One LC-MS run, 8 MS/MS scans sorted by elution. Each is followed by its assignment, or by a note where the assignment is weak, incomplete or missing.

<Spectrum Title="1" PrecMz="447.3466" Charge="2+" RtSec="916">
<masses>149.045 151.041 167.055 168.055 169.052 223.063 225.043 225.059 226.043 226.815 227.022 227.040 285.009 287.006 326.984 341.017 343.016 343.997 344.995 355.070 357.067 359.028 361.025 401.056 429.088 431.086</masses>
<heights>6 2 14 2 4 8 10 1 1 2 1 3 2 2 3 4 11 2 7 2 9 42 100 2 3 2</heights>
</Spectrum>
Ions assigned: none
Potential peptides: none found
Neutral mass: 892.679 Da

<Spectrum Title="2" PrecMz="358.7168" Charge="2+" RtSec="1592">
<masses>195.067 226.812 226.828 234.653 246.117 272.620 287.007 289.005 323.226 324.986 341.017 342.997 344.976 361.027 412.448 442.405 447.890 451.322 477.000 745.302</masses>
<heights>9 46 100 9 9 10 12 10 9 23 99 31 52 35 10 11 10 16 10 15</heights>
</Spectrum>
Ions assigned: none
Potential peptides: none found
Neutral mass: 715.419 Da

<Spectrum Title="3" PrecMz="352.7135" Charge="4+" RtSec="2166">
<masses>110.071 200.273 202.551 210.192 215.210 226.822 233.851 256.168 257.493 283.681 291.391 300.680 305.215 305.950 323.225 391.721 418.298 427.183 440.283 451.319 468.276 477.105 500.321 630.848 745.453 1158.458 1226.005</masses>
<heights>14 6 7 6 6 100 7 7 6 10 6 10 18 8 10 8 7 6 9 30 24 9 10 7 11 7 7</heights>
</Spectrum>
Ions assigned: none
Potential peptides: no reliable match
Neutral mass: 1406.825 Da

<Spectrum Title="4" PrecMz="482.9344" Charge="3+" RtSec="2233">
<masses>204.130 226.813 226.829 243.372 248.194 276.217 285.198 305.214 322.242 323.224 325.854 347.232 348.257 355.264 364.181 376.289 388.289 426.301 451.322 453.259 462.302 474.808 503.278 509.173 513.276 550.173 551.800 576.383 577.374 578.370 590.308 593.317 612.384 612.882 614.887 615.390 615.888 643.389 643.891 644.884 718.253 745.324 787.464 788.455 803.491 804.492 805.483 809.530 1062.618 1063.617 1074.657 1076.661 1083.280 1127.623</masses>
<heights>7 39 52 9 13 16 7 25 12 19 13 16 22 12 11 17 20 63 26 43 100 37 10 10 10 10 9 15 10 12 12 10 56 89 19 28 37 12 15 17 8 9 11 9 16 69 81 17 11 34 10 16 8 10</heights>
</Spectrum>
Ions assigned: none
Potential peptides: no reliable match
Neutral mass: 1445.781 Da

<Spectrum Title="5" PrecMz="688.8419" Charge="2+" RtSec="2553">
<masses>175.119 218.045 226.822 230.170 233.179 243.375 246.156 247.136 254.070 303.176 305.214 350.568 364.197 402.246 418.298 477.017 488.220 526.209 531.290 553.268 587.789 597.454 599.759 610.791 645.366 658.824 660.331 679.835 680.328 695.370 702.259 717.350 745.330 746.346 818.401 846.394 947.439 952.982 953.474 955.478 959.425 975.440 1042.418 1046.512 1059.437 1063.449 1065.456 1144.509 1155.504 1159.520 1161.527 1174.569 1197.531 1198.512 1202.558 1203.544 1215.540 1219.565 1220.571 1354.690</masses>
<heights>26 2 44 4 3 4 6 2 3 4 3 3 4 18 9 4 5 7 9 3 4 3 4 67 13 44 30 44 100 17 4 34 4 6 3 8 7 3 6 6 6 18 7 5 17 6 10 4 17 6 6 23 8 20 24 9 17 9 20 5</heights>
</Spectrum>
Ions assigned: none
Potential peptides: not identified
Neutral mass: 1375.669 Da

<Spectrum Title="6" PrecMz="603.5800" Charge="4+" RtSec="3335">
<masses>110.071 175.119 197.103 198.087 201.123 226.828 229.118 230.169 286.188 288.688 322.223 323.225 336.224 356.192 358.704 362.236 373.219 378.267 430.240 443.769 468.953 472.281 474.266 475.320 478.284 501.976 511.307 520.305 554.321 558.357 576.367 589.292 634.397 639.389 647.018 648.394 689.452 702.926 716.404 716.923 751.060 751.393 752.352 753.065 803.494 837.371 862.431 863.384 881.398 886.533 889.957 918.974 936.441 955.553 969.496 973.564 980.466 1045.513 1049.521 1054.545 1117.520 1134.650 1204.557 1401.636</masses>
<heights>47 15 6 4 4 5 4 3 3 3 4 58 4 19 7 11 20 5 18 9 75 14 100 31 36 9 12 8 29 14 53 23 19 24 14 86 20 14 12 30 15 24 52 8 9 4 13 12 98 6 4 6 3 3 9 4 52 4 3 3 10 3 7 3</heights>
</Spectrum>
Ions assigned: none
Potential peptides: no confident match
Neutral mass: 2410.291 Da

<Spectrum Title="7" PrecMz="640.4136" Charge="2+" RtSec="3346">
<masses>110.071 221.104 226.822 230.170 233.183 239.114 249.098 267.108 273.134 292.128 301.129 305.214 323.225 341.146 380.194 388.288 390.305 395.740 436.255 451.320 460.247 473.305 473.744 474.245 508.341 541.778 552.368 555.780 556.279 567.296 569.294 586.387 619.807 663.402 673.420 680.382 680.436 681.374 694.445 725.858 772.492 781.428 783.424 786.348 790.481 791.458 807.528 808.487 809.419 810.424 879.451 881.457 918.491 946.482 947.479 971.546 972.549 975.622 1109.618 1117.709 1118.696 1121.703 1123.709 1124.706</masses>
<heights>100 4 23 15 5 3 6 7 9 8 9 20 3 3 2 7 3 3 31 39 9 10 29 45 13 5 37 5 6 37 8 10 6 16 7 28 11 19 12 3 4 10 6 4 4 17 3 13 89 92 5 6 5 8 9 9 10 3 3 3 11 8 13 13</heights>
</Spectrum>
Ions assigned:
y1 +K[TMTpro]: 451.320
y2 +G: 508.341
y4 +SV: 694.445
y5 +I: 807.528
b2 +[TMTpro]-PA: 473.305
b3 +I: 586.387
b4 +S: 673.420
b5 +V: 772.492
cleaved tag: 305.214
Potential peptides:
#1 [TMTpro]-PAISVGK[TMTpro] (prob. 70%)
Neutral mass: 1278.813 Da
Apparently also in the isolation window: [TMTpro]-MMLEHYQQTK[TMTpro] (3+, m/z 639.68): y2 552.368, b2 567.296, b3 680.382, y4 808.487, b4 809.419, b5 946.482, y5 971.546

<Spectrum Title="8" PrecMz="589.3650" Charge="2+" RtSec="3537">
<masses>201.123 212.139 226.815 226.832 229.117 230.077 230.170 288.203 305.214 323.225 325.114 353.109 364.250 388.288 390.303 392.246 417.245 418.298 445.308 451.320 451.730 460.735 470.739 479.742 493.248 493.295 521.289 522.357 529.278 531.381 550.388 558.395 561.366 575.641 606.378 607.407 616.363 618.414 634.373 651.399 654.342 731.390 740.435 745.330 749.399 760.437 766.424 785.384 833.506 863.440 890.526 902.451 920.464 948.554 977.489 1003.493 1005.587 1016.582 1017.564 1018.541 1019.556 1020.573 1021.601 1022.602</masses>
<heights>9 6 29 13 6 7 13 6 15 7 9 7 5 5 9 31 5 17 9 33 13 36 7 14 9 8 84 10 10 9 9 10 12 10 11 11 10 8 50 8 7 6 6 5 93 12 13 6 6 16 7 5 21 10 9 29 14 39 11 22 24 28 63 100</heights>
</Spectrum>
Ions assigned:
y2 +LR: 288.203
y7: 760.437
b1 +[TMTpro]-L: 418.298
b2 +L: 531.381
b3 +S: 618.414
b5 +SQ: 833.506
b6 +G: 890.526
a1: 390.303
cleaved tag: 305.214
Potential peptides:
#1 [TMTpro]-LLSSQGLR (prob. 50%)
Neutral mass: 1176.715 Da

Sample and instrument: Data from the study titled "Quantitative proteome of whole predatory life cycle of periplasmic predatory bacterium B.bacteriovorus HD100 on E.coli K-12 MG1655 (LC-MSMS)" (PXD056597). Sample organism: Bdellovibrio bacteriovorus HD100. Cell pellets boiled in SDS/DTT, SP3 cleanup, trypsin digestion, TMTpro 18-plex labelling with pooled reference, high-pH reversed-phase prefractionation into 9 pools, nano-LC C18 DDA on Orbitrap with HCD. Recorded for this sample: strain: HD100 and K-12 MG1655; material: cell pellet; genotype: wild type; medium: Ca/HEPES buffer. Digested with trypsin. The measurements were made on Orbitrap Fusion Lumos.